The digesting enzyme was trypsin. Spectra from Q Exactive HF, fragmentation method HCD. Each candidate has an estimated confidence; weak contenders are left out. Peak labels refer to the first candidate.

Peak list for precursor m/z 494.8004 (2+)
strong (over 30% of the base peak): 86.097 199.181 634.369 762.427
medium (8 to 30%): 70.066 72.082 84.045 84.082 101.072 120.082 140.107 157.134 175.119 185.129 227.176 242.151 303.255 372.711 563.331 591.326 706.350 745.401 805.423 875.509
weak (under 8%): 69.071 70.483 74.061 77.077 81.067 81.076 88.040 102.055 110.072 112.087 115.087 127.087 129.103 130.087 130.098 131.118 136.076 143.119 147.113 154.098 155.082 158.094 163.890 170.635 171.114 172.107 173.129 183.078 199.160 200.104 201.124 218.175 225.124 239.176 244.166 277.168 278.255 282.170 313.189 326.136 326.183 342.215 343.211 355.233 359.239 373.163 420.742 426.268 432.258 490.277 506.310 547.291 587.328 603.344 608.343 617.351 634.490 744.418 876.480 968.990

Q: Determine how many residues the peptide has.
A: 8 amino acid residues.

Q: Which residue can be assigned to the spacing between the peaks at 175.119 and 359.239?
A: A gap of 184.120 fits lysine (K) with propionylation, residue mass 184.121.

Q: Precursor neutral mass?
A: The expression (m/z − 1.00728) × 2 evaluates to 987.586 Da.

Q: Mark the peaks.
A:
- y1 +R, 175.119
- y2 +K(prop), 359.239
- y3 +F, 506.310
- y4 +G, 563.331
- y4²⁺, 282.170
- y5 +A, 634.369
- y6 +Q, 762.427
- y7 +L, 875.509
- b2 +IL, 227.176
- b3 +Q, 355.233
- b4 +A, 426.268
- y1-NH3, 158.094
- y2-NH3, 342.215
- y6-NH3, 745.401
- a2, 199.181
- int(QA-CO), 172.107
- int(QA), 200.104
- int(LQ), 242.151
- int(LQA), 313.189
- immonium Q-NH3, 84.045
- immonium L/I, 86.097
- immonium Q, 101.072
- immonium R-NH3, 112.087
- immonium F, 120.082

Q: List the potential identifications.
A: ILQAGFK(prop)R (confidence 90%)

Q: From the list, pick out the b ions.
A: b2, b3 and b4.

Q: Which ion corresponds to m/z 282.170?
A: m/z 282.170 is identified as y4²⁺, representing the last 4 residues (GFKR), charge 2+.

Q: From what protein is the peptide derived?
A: Microtubule-associated protein RP/EB family member 1 (MAPRE1, Q15691), residues 77 to 84.